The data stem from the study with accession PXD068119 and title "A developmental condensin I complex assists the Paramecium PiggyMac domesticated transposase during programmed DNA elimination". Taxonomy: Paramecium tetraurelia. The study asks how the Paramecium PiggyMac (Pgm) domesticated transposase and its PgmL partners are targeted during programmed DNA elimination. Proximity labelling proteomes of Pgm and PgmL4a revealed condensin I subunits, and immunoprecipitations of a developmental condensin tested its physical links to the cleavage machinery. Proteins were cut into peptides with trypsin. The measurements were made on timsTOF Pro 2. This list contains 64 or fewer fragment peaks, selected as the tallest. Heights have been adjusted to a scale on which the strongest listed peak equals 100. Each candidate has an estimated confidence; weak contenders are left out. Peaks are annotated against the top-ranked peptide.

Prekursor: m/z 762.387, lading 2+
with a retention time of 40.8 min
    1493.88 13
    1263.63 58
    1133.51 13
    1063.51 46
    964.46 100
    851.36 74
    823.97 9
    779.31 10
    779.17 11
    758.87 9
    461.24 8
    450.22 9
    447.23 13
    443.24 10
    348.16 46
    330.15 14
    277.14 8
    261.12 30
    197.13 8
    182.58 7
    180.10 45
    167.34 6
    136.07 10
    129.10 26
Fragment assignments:
y1-H2O 129.10
b2-CH4SO 197.13
b2 261.12
b3-H2O 330.15
b3 348.16
y4 450.22
b4 461.24
y8 851.36
y9 964.46
y10 1063.51
y12 1263.63
Match: IM(ox)SLVIGSEQTDSK
Confidence: fairly confident, 90%
Calculated mass: 1522.7549 Da
Intensity explained: 72%
Bonds covered: 6 of 13
From protein: CCHC-type domain-containing protein (GSPATT00001483001, A0CWW3)
Protein positions: 605-618
Observed mass: 1522.759 Da
Residues the ladder does not order: I1-M2, G7-Q10, T11-K14